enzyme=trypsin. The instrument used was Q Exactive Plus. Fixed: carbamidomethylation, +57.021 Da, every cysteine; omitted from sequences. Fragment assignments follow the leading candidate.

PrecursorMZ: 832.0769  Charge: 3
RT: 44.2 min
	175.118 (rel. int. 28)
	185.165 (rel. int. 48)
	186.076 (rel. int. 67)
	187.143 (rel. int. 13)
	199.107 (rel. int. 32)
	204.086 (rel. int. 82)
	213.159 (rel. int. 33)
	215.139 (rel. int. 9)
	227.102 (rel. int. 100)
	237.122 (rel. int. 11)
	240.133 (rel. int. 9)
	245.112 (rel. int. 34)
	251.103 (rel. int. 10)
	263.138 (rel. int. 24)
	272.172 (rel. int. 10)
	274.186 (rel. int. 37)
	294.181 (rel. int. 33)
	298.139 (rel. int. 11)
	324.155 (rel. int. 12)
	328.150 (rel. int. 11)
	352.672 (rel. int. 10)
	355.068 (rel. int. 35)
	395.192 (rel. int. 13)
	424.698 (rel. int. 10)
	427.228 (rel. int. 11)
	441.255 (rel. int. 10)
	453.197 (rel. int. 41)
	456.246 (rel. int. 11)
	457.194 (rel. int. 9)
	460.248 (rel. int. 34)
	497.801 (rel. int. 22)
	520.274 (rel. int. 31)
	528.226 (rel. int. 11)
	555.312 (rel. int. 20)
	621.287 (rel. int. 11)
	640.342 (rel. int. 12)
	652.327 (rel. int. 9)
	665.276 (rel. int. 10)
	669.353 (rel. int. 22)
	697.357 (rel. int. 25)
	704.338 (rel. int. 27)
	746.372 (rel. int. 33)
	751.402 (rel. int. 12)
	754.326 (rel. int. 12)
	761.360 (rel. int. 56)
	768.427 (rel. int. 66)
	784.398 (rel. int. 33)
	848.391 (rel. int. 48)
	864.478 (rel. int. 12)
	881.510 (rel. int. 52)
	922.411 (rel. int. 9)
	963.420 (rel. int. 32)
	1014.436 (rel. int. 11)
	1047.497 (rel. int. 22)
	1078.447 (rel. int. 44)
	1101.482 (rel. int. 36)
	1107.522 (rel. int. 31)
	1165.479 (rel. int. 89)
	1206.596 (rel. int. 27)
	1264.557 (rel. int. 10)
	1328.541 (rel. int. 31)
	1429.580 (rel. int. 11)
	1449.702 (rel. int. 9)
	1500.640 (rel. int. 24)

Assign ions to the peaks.
1165.479 y11, 768.427 b7, 761.360 y7, 881.510 b8, 848.391 y8, 185.165 a2, 1078.447 y10, 274.186 y2, 1101.482 y11-CH4SO, 460.248 y4, 213.159 b2, 963.420 y9, 1328.541 y12, 175.118 y1, 704.338 y6, 697.357 y7-CH4SO, 1500.640 y14, 669.353 b6, 555.312 b5, 751.402 b7-NH3, 864.478 b8-NH3, 640.342 y6-CH4SO, 1429.580 y13, 427.228 NVNV internal, 456.246 b4, 352.672 y6++, 424.698 y8++, 251.103 YS internal, 652.327 b6-NH3

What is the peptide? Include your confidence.
IVENVNVIIATYSDDSGPM(+15.99)GEVR
Estimated confidence: firm
Close rivals: -

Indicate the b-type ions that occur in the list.
b2, b4, b5, b6, b7 and b8.